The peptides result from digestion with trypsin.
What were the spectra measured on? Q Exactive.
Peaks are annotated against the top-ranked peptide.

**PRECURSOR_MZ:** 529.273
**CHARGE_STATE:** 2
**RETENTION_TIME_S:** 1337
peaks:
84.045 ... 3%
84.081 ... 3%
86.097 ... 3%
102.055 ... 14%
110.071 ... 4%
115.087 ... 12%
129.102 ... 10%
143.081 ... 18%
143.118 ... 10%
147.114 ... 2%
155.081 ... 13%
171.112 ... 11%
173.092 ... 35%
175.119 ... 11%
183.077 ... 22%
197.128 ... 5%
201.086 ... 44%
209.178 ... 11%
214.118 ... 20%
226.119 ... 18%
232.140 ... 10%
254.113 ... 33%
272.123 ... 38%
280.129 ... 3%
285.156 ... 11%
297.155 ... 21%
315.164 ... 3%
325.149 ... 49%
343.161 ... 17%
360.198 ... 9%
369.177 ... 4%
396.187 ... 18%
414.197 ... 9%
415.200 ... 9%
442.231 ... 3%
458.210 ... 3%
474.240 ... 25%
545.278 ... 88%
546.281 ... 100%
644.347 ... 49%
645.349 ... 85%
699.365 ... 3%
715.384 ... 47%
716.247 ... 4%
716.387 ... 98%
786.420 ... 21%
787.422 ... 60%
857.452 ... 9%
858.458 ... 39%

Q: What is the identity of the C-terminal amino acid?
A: Arginine, written R.

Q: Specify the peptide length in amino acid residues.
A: The peptide is 11 residues long.

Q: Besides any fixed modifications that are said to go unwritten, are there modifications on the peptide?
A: No, nothing to report.

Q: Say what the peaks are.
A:
* 175.12 = y_1
* 232.14 = y_2
* 360.20 = y_3
* 474.24 = y_4
* 545.28 = y_5
* 644.35 = y_6
* 715.38 = y_7
* 786.42 = y_8
* 857.45 = y_9
* 201.09 = b_2
* 272.12 = b_3
* 343.16 = b_4
* 414.20 = b_5
* 183.08 = b_2-18
* 254.11 = b_3-18
* 325.15 = b_4-18
* 396.19 = b_5-18
* 102.06 = a_1
* 173.09 = a_2
* 315.16 = a_4
* 115.09 = int AA-28
* 143.08 = int AA
* 143.12 = int AV-28
* 171.11 = int AV
* 214.12 = int AAA
* 285.16 = int VAN
* 84.05 = imm. E-18

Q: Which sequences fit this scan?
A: EAAAAVANQGR
ID confidence: very strong
Also possible: -

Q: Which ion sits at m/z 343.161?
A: The signal at m/z 343.161 is annotated b_4: the first 4 residues (EAAA), charge 1+.

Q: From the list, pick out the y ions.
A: y1, y2, y3, y4, y5, y6, y7, y8 and y9.